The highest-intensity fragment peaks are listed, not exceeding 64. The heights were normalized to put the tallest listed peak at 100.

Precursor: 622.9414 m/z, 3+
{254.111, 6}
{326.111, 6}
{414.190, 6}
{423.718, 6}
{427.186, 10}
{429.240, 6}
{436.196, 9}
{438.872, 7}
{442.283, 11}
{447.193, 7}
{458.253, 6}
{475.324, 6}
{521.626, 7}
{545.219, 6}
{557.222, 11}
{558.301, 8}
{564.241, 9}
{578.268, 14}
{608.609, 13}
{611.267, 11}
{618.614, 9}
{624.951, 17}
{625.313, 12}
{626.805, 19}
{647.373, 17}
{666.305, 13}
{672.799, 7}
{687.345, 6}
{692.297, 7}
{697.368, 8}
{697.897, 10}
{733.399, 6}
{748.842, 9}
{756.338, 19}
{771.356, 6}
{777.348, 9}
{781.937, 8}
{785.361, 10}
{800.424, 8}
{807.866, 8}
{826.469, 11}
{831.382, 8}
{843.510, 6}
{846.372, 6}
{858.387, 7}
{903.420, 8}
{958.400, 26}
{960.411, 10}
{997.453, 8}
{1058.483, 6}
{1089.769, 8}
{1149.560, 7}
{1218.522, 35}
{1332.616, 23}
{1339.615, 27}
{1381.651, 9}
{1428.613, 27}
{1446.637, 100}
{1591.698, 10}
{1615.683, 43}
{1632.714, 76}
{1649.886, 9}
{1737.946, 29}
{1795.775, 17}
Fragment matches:
y12+: 1446.637
y13+: 1632.714
y13-NH3+: 1615.683
y10+: 1218.522
y12-H2O+: 1428.613
y8+: 958.400
y6+: 756.338
y14+: 1795.775
y11++: 666.305
y7-H2O++: 427.186
Putative peptide: AYWDIM(ox)ISN(deam)HQN(deam)SNR (weak); AYWDIM(ox)ISN(deam)HQNSN(deam)R (very weak); AYWDIM(ox)ISN(deam)HQ(deam)NSNR (very weak)
Observed mass: 1865.802 Da

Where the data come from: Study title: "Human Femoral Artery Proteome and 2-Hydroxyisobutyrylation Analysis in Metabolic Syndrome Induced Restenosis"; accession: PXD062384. Origin (species): Homo sapiens. The protein sample was treated with trypsin for digestion. Measured on timsTOF Pro. Fragment m/z values are singly charged equivalents where a charge could be assigned, and as recorded otherwise.